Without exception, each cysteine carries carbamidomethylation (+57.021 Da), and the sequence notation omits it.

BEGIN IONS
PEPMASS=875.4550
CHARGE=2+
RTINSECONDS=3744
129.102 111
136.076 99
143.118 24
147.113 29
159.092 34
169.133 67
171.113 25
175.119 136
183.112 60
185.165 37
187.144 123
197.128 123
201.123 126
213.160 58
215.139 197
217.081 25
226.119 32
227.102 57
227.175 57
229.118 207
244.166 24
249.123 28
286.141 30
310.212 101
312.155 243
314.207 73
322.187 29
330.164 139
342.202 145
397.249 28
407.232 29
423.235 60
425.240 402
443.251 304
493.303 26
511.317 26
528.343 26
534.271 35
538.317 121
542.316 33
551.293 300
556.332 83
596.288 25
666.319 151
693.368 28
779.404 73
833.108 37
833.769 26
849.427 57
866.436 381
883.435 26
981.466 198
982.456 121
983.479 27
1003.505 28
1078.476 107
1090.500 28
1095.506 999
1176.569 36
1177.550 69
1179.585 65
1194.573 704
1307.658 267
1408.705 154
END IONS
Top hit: LDLTLVNDSIDQTFR
Match probability: 0.99
Formula: C76H124N20O27; Calculated monoisotopic mass: 1748.8945 Da; Mass error: +0.6 ppm; Bonds covered: 13 of 14; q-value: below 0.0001; Neutral mass: 1748.895 Da; Order taken from the database: L1-D2
Annotation: 175.119 y1 | 185.165 LV-CO internal | 187.144 LT-CO internal | 197.128 LT-H2O internal | 201.123 a2 | 213.160 LV internal | 215.139 LT internal | 229.118 b2 | 249.123 TF internal | 312.155 DLT-H2O internal | 314.207 a3 | 322.187 y2 | 330.164 DLT internal | 342.202 b3 | 423.235 y3 | 425.240 b4-H2O | 443.251 b4 | 534.271 y4-NH3 | 538.317 b5-H2O | 551.293 y4 | 556.332 b5 | 666.319 y5 | 779.404 y6 | 866.436 y7 | 981.466 y8 | 1078.476 y9-NH3 | 1095.506 y9 | 1176.569 y10-H2O | 1177.550 y10-NH3 | 1194.573 y10 | 1307.658 y11 | 1408.705 y12

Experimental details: The protease here was trypsin. Fragmentation: HCD; instrument: Q Exactive HF.